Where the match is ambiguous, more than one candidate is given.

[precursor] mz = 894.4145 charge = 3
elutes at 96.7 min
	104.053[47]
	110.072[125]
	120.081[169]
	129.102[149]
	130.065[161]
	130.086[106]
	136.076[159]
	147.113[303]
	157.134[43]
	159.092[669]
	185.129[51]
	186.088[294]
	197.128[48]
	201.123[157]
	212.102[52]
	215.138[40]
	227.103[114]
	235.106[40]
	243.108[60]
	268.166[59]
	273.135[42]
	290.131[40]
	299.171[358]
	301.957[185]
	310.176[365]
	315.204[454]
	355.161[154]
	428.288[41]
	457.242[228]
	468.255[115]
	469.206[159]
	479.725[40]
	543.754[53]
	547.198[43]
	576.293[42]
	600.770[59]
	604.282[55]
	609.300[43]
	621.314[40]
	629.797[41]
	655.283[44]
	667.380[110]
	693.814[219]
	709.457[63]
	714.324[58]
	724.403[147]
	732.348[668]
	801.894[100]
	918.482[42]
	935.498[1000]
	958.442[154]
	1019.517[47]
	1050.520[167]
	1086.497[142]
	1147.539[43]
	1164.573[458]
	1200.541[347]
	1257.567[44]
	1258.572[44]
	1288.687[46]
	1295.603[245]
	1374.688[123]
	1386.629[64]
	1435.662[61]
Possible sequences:
1. TAFHFQPEQNWMNDPNGPLFYK 0.99
Elemental formula: C125H169N31O34S
Precursor mass error: +1.8 ppm
Share of listed intensity explained: 73%
Backbone bonds with an ion: 14 of 21
Neutral mass: 2680.222 Da
Order not fixed by the main ion series: T1-F5, P7-E8, P15-N16, P18-L19
Peak annotations: 147.113: y1 | 310.176: y2 | 457.242: y3 | 667.380: y5 | 724.403: y6 | 935.498: y8 | 468.255: y8²⁺ | 1050.520: y9 | 1164.573: y10 | 1295.603: y11 | 604.282: b5 | 732.348: b6 | 958.442: b8 | 479.725: b8²⁺ | 1086.497: b9 | 543.754: b9²⁺ | 1200.541: b10 | 600.770: b10²⁺ | 1386.629: b11 | 693.814: b11²⁺ | 129.102: y1-H2O | 130.086: y1-NH3 | 918.482: y8-NH3 | 1147.539: y10-NH3 | 576.293: a5 | 212.102: internal-PN | 227.103: internal-PE | 243.108: internal-QN | 268.166: internal-GPL | 355.161: internal-QPE | 469.206: internal-PEQN | 547.198: internal-WMND | 655.283: internal-PEQNW | 104.053: imm(M) | 110.072: imm(H) | 120.081: imm(F) | 136.076: imm(Y) | 159.092: imm(W)

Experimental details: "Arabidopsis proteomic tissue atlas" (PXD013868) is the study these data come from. The sample was obtained from Arabidopsis thaliana. Digested with trypsin. Fragment spectra were generated by HCD and measured on Q Exactive HF.